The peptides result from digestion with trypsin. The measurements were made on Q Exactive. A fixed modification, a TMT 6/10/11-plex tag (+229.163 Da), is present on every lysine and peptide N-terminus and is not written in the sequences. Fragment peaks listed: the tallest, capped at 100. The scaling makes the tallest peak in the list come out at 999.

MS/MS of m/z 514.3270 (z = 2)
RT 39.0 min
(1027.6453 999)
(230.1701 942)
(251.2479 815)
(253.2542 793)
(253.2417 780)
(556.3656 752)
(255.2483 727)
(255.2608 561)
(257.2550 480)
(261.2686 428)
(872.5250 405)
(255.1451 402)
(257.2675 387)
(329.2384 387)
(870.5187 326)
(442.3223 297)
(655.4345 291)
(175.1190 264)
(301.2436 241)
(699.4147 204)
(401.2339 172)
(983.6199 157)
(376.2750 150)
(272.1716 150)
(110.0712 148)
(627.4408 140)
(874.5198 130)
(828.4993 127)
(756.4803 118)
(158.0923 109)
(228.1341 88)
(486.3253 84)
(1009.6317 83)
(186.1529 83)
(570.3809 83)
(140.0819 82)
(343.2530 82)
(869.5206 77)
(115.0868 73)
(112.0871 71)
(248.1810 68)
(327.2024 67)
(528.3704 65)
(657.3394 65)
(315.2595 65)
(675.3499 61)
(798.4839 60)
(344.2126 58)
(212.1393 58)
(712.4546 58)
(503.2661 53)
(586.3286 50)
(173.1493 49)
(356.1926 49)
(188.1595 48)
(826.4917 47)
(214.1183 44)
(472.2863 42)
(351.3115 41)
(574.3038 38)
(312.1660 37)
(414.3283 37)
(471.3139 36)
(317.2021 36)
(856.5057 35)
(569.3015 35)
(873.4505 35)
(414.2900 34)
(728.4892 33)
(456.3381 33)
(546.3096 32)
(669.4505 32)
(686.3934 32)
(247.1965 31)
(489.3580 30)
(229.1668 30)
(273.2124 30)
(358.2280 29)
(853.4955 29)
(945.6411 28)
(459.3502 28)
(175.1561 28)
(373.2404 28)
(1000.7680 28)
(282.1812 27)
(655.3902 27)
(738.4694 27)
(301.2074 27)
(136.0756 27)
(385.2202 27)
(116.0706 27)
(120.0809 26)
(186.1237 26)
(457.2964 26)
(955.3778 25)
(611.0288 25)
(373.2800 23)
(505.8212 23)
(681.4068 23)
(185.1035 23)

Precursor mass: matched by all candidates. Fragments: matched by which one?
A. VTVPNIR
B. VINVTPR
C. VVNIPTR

Pick B, VINVTPR.

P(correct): 0.99
Annotation: precursor at 1027.6453; whole tag at 230.1701; b(3) at 556.3656; y(2)-NH3 at 255.1451; b(1) at 329.2384; b(2) at 442.3223; b(4) at 655.4345; y(1) at 175.1190; a(1) at 301.2436; y(6) at 699.4147; y(2) at 272.1716; a(4) at 627.4408; b(5) at 756.4803; y(1)-NH3 at 158.0923; y(4)-NH3^2 at 228.1341; immonium R-NH3 at 112.0871; int. INV at 327.2024; a(3) at 528.3704; y(5) at 586.3286; y(3)-NH3 at 356.1926; y(4) at 472.2863; a(2) at 414.3283; y(5)-NH3 at 569.3015; a(5) at 728.4892; b(5)-H2O at 738.4694; y(6)-H2O at 681.4068